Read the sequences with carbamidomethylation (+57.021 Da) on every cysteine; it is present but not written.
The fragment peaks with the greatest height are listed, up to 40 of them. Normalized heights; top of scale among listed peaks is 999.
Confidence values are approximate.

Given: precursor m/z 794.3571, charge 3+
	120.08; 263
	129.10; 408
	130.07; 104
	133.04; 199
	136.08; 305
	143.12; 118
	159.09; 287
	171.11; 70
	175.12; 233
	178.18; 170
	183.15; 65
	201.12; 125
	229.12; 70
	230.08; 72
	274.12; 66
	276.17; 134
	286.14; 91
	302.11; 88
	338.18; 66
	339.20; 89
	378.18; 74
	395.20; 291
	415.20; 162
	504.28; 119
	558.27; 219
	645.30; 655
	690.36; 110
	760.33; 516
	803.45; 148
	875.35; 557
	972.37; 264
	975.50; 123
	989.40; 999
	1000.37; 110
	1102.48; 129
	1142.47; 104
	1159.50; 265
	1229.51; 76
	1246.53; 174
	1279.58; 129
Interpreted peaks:
- y1, 175.12
- y2, 338.18
- y3, 395.20
- y4, 558.27
- y5, 645.30
- y6, 760.33
- y7, 875.35
- y8, 989.40
- y9, 1102.48
- y10, 1159.50
- y11, 1246.53
- b2, 276.17
- b4, 504.28
- b5, 690.36
- b6, 803.45
- b8, 975.50
- b11, 1279.58
- y3-NH3, 378.18
- y8-NH3, 972.37
- y10-NH3, 1142.47
- y11-NH3, 1229.51
- LG-CO internal, 143.12
- LG internal, 171.11
- LD-CO internal, 201.12
- LD internal, 229.12
- ND internal, 230.08
- DW-CO internal, 274.12
- LGN(+0.98) internal, 286.14
- DW internal, 302.11
- LDW internal, 415.20
- Imm-F, 120.08
- Imm-C(cam), 133.04
- Imm-Y, 136.08
- Imm-W, 159.09
Candidates:
#1 FKLDWLGN(+0.98)CSGLNDDSYGYR	95%
Formula: C105H149N27O35S; Monoisotopic mass: 2380.0430 Da; Precursor error: +2.7 ppm; Backbone bonds with an ion: 16 of 19; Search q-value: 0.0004; Observed mass: 2380.049 Da; Order not shown by the fragments: F1-K2, L3-D4, G7-N8

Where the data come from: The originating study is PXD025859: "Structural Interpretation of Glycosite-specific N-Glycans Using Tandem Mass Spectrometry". The sample: organism: Mus musculus; material: brain; treatment: hexosaminidase. Digested with trypsin. Fragment spectra were generated by HCD and measured on Orbitrap Fusion Lumos.